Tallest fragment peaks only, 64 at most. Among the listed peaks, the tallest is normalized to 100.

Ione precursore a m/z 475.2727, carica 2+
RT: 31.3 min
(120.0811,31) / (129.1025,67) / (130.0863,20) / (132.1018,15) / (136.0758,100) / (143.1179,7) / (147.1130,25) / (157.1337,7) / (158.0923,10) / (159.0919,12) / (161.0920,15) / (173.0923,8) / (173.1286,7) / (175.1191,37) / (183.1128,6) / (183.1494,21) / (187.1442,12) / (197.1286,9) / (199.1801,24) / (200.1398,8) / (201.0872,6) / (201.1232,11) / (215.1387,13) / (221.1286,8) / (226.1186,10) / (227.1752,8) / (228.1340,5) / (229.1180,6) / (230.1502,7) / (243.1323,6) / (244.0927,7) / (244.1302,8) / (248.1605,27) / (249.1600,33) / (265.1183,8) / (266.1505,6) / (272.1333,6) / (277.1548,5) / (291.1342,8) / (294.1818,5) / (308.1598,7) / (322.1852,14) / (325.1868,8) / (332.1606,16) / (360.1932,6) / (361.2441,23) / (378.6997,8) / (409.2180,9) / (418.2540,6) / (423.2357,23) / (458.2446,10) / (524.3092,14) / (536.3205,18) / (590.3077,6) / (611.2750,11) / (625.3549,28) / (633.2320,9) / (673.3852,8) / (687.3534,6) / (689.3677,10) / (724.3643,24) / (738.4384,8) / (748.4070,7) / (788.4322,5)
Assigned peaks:
147.1130 → y1 +K
248.1605 → y2 +T
361.2441 → y3 +L
524.3092 → y4 +Y
625.3549 → y5 +T
738.4384 → y6 +I
418.2540 → y7++ +P
325.1868 → b3 +NPI
129.1025 → y1-H2O
130.0863 → y1-NH3
230.1502 → y2-H2O
308.1598 → b3-NH3
136.0758 → Y immonium
Peptide candidates:
#1 NPITYLTK (near certain, 99%)
PTMs: none; Formula: C44H72N10O13; Calculated monoisotopic mass: 948.5280 Da; Bond coverage: 7 of 7; From protein: NADH dehydrogenase [ubiquinone] 1 beta subcomplex subunit 10 (Ndufb10, Q9DCS9); Position in protein: 28-35; Protein's organism: Mus musculus; Measured neutral mass: 948.531 Da

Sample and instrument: Derived from Mus musculus. The peptides result from digestion with trypsin. How were the spectra acquired? On Q Exactive HF, using HCD.